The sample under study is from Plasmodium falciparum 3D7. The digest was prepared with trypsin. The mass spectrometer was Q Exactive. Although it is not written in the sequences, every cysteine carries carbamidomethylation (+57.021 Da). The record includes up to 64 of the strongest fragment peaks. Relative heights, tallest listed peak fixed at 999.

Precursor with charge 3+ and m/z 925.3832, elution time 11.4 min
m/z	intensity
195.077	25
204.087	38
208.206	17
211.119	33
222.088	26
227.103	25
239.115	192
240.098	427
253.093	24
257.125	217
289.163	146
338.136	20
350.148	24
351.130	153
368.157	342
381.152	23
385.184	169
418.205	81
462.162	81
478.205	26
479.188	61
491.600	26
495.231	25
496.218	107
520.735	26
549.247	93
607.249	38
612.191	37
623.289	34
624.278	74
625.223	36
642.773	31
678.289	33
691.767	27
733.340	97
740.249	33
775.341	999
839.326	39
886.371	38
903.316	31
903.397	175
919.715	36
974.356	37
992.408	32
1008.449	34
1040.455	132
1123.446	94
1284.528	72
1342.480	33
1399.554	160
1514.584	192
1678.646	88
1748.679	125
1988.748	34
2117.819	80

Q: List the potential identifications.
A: QQQQQQQEAYDDEDHQPEMEGGR, probability 99%

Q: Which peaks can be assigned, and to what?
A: 227.103 -> internal-PE; 239.115 -> b2-H2O; 240.098 -> b2-NH3; 253.093 -> internal-DH; 257.125 -> b2; 289.163 -> y3; 368.157 -> b3-NH3; 381.152 -> internal-DHQ; 385.184 -> b3; 418.205 -> y4; 478.205 -> internal-DHQP; 495.231 -> b4-H2O; 496.218 -> b4-NH3; 520.735 -> y9^2; 549.247 -> y5; 623.289 -> b5-H2O; 624.278 -> b5-NH3; 642.773 -> y11^2; 678.289 -> y6; 691.767 -> y12-NH3^2; 775.341 -> y7; 839.326 -> y14^2; 886.371 -> y8-NH3; 903.397 -> y8; 919.715 -> precursor-NH3^3; 1008.449 -> b8-H2O; 1040.455 -> y9; 1284.528 -> y11; 1399.554 -> y12; 1514.584 -> y13; 1748.679 -> y15; 1988.748 -> y17-NH3

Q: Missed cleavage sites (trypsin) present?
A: None.